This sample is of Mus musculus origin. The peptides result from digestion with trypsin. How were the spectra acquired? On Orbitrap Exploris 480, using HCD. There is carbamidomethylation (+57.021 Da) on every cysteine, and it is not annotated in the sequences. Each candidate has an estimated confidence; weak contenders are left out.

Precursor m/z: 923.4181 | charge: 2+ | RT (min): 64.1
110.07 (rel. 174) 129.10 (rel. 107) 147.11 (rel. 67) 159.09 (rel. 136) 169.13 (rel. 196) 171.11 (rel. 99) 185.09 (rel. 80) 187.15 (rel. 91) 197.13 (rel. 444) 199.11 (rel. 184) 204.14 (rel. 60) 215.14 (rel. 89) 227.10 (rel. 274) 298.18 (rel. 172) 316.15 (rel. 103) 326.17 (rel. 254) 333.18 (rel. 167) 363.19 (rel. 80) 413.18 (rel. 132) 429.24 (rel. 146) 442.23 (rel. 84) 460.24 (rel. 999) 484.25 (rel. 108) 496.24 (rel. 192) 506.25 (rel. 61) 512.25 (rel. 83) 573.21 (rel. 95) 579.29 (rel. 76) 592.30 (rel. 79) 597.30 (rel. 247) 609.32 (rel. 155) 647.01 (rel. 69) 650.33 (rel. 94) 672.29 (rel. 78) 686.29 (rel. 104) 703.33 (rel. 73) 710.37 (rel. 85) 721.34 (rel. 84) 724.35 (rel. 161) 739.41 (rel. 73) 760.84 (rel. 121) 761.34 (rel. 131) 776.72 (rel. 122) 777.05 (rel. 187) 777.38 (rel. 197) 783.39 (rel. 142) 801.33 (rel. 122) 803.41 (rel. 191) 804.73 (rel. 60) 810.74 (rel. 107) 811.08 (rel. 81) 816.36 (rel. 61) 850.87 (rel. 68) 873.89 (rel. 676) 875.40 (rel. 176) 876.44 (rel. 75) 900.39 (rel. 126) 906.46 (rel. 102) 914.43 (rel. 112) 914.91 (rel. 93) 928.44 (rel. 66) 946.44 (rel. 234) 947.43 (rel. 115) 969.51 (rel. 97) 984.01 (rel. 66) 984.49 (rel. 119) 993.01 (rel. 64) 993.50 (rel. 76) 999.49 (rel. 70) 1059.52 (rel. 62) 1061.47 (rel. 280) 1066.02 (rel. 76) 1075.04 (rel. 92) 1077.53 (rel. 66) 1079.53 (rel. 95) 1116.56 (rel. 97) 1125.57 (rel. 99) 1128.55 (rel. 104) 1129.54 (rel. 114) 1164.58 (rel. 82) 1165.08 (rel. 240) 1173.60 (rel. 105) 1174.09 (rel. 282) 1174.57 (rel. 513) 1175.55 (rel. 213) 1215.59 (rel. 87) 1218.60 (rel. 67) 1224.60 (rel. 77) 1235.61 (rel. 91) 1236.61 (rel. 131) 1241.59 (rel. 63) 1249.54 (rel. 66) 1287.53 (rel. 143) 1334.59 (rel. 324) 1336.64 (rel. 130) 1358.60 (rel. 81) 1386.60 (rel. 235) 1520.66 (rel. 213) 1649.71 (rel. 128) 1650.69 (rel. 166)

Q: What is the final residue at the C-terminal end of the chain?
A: K, lysine.

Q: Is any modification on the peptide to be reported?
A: No, nothing to report.

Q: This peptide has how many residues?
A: It contains 14 residues.

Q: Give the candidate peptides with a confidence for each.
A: VPEWCLDYWHPSEK (prob. 99%)

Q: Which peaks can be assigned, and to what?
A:
mz,ion
460.24,y4
873.89,y13 2+
1174.57,y9
197.13,b2
1334.59,y10
1061.47,y8
227.10,internal PE
326.17,b3
597.30,y5
1386.60,b10
946.44,y7
1520.66,y11
169.13,a2
199.11,internal PE-CO
110.07,immonium H
298.18,a3
783.39,y6
159.09,immonium W
413.18,internal PEW
761.34,y11 2+ iso1
1649.71,y12
900.39,b7
801.33,internal PEWCLD
760.84,y11 2+
484.25,a4
129.10,y1-H2O
914.91,precursor-NH3 2+
442.23,y4-H2O
512.25,b4
1358.60,a10
363.19,y3
185.09,internal PS
672.29,b5
579.29,y5-H2O
147.11,y1
1249.54,b9
928.44,y7-H2O
816.36,y12-H2O 2+

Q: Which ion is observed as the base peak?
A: m/z 460.24 is identified as y4, representing the last 4 residues (PSEK), charge 1+.

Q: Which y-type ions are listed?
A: y1, y3, y4, y5, y6, y7, y8, y9, y10, y11, y12 and y13.

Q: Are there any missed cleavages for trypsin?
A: No site was missed.